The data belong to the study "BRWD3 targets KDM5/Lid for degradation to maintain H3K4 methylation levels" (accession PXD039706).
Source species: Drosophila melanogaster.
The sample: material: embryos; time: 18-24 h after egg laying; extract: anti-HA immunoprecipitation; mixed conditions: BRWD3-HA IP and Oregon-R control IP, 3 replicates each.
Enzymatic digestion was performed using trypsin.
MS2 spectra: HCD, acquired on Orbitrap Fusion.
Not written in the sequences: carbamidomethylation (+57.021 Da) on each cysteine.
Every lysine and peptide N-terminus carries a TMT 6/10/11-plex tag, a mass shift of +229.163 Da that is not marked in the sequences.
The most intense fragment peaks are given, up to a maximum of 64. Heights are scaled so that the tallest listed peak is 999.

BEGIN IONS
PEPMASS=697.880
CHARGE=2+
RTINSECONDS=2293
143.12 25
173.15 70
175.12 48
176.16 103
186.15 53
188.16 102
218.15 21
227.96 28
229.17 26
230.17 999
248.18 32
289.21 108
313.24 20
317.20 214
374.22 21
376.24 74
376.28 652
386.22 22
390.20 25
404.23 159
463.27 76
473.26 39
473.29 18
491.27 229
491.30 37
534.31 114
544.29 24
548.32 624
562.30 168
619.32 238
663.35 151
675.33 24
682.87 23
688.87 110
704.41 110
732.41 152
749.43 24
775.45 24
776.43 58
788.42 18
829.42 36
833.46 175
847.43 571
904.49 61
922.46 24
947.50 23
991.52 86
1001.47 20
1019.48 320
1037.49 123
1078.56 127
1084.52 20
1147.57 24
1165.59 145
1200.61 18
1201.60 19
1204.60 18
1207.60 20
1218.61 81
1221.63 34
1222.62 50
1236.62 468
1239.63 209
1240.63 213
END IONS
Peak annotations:
230.17: tag ion
289.21: a1+
317.20: b1+
376.24: a2+
376.28: y1+
386.22: b2-H2O+
404.23: b2+
463.27: a3+
473.26: b3-H2O+
473.29: y2-H2O+
491.27: b3+
491.30: y2+
534.31: a4+
544.29: b4-H2O+
548.32: y3+
562.30: b4+
619.32: b5+
663.35: y4+
688.87: precursor-H2O++
704.41: a6+
732.41: b6+
776.43: y5+
829.42: b7-H2O+
833.46: y6+
847.43: b7+
904.49: y7+
991.52: y8+
1001.47: b9-H2O+
1019.48: b9+
1078.56: y9+
Candidates:
1. SSSAGLDGDK | firm, 99%
Modified residues: only the fixed ones
Monoisotopic mass: 1393.7455 Da
Bonds covered: 9 of 9
Species: Drosophila melanogaster
Precursor neutral mass: 1393.745 Da
Order taken from the database: none